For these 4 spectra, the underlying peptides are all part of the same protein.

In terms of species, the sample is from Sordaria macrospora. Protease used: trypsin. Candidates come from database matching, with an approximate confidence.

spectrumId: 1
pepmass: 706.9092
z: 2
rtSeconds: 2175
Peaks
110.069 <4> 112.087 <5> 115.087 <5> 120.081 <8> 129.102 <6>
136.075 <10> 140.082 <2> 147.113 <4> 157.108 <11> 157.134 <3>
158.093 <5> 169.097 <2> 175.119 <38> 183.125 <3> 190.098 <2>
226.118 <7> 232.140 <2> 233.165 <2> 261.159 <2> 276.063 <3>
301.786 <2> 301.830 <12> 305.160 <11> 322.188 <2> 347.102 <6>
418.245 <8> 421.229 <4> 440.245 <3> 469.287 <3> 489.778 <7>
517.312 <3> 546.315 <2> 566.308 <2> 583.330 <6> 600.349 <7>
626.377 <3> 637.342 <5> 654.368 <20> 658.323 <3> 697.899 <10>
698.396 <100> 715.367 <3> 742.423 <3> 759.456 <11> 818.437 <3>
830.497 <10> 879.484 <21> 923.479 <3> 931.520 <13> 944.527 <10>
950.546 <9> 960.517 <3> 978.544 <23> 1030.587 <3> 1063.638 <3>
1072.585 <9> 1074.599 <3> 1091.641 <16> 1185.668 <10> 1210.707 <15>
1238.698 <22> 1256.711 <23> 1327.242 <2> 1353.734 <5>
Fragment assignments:
immonium R-17	112.09
immonium F	120.08
y1-18	157.11
y1-17	158.09
internal AP	169.10
y1	175.12
internal PQ	226.12
internal LF-28	233.17
internal LF	261.16
y2-17	305.16
y2	322.19
y3-17	418.25
b8^2	440.25
b4	469.29
b9^2	489.78
y4-17	517.31
b10^2	546.32
b5-17	566.31
b5	583.33
a6	626.38
b6-17	637.34
b6	654.37
prec-18^2	697.90
prec-17^2	698.40
y6-17	742.42
y6	759.46
y7	830.50
b8	879.48
y8	944.53
b9	978.54
a10	1063.64
y9	1072.59
b10-17	1074.60
b10	1091.64
y10	1185.67
a11	1210.71
b11	1238.70
y11	1256.71
Possible identities: {"RAIQNAPQVLFR": "99%"}

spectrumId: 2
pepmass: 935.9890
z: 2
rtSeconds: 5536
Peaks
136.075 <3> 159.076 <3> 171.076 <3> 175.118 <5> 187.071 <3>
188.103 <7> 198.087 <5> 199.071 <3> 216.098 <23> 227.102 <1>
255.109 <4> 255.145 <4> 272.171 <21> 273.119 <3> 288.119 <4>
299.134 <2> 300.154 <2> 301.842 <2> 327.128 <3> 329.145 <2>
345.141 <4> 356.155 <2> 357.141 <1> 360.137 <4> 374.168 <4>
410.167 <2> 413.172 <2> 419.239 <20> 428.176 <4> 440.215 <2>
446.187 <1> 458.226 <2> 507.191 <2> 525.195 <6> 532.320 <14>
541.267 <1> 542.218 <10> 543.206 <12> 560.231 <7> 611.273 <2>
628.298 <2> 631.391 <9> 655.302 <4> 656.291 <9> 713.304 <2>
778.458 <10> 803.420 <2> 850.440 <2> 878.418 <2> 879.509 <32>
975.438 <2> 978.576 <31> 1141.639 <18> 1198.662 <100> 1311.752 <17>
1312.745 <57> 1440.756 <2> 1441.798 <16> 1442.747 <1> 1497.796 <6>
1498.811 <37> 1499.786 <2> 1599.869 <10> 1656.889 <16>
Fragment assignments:
immonium Y	136.08
internal TG	159.08
y1	175.12
internal GE	187.07
a2	188.10
b2-18	198.09
b2-17	199.07
b2	216.10
b3-18	255.11
y2-17	255.15
y2	272.17
b3	273.12
internal TGE	288.12
internal GEI	300.15
internal GTGE	345.14
b4-18	356.16
b4-17	357.14
b4	374.17
b5-18	413.17
y3	419.24
y4	532.32
b6-18	542.22
b6-17	543.21
b6	560.23
y5	631.39
b7-18	655.30
b7-17	656.29
b8-17	713.30
y6	778.46
y7	879.51
b10-17	975.44
y8	978.58
y9	1141.64
y10	1198.66
y11	1311.75
y13	1497.80
Possible identities: {"NTGTGEIGYVTFVLFPR": "99%"}

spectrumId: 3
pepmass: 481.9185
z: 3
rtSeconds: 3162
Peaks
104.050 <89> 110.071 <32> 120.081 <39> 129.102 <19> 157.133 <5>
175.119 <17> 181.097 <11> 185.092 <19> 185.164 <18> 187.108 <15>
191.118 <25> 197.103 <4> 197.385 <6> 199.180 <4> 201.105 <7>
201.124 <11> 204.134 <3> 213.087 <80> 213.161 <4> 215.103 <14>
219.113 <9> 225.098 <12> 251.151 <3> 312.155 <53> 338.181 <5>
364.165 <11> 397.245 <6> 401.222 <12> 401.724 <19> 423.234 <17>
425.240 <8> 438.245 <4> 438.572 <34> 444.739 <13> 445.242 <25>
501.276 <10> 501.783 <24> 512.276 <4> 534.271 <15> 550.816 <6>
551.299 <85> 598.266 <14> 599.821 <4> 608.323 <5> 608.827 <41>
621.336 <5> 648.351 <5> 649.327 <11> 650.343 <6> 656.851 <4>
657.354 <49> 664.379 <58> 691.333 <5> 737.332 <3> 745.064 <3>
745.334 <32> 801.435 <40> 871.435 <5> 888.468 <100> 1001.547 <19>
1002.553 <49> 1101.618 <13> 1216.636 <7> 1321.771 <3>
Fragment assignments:
immonium H	110.07
immonium F	120.08
y1	175.12
a2	201.11
internal PDV	312.16
internal ISH	338.18
y6^2	401.22
y3	423.23
internal PDVI	425.24
y7^2	444.74
y8^2	501.28
y4-17	534.27
y9^2	550.82
y4	551.30
y10-17^2	599.82
y10^2	608.32
y11-17^2	648.35
internal PDVISH	649.33
y11^2	656.85
y5	664.38
y6	801.44
y7-17	871.44
y7	888.47
y8	1001.55
Possible identities: {"MPDVISHIQTFR": "99%"}

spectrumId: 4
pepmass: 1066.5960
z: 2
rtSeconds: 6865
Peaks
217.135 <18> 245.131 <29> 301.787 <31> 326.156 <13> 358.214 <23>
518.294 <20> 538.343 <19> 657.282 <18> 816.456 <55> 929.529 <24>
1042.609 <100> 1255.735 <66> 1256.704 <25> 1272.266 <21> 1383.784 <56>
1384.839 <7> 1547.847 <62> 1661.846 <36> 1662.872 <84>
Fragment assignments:
a2	217.14
b2	245.13
b3	358.21
y4	518.29
y7	816.46
y8	929.53
y9	1042.61
y11	1255.74
y12	1383.78
Possible identities: {"MLLLDYQNVLIQAVLTER": "90%"}

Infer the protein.
Arp2/3 complex 34 kDa subunit (SMACR_00432, A0A8S8ZUI1).

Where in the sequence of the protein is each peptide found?
MLLLDYQNVLIQAVLTER (1-18), RAIQNAPQVLFR (206-217), NTGTGEIGYVTFVLFPR (232-248), MPDVISHIQTFR (255-266).

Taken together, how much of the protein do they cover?
The covered part amounts to 59 of 319 residues (18%).